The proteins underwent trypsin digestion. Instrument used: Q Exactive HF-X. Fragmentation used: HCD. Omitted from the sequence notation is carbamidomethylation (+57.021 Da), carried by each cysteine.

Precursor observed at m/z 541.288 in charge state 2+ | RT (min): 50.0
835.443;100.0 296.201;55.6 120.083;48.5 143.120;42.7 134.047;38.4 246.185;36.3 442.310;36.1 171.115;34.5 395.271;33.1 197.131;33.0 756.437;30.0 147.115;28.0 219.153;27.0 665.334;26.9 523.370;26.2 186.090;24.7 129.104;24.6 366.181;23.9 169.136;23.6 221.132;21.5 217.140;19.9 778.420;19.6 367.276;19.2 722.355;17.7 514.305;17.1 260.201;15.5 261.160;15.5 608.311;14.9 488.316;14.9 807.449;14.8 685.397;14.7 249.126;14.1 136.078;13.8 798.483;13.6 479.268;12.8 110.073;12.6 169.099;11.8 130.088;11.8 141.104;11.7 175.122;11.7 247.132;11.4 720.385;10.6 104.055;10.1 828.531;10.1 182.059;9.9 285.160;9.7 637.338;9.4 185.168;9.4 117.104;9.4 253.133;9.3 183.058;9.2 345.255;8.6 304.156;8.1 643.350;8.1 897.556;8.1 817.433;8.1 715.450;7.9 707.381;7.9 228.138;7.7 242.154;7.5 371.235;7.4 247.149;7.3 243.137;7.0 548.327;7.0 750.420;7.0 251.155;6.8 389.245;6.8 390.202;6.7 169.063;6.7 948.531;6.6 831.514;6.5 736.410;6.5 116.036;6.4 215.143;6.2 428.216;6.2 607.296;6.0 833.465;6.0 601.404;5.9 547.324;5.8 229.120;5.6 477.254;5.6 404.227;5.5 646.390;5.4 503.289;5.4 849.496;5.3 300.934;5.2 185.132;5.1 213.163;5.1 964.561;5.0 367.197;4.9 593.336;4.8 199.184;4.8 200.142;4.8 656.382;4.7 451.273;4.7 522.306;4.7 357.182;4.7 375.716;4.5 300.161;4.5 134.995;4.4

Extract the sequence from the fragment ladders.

The precursor, m/z 541.288 with charge state 2+, has neutral mass 1080.561 Da.

Reading from the C-terminal end, the y series starts at water plus a proton (19.018):
y1 134.047: +115.029 = D
y2 247.132: +113.085 = L/I
y3 304.156: +57.024 = G
Going from the last y ion to the whole peptide (MH+): 777.41 = unidentified residues

From a start of one proton (1.007), the b ions read from the N-terminal end:
b2 229.120: +228.113 = a gap that could be D + L/I, or E + V, or M + P
b3 366.181: +137.061 = H
b4 479.268: +113.087 = L/I
b5 608.311: +129.043 = E
b6 665.334: +57.023 = G
b7 778.420: +113.086 = L/I
b8 835.443: +57.023 = G
b9 948.531: +113.088 = L/I
MH+ minus water minus the last b ion: 115.03 = D

That gives [gap 228.113]HLEGLGLD; these steps do not settle the rest. Any L could be I.

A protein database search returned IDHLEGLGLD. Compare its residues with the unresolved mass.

ID weighs 228.111, for the gap of 228.113.
The whole peptide comes to 1080.545 Da, against 1080.561 measured.

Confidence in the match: almost certain
Annotation:
y1 134.05
y2 247.13
y3 304.16
b2 229.12
b3 366.18
b4 479.27
b5 608.31
b6 665.33
b7 778.42
b8 835.44
b9 948.53
y1-H2O 116.04
b8-H2O 817.43
a4 451.27
a6 637.34
a7 750.42
a8 807.45
int GLG 228.14
int LEG 300.16
int EGLG 357.18
imm H 110.07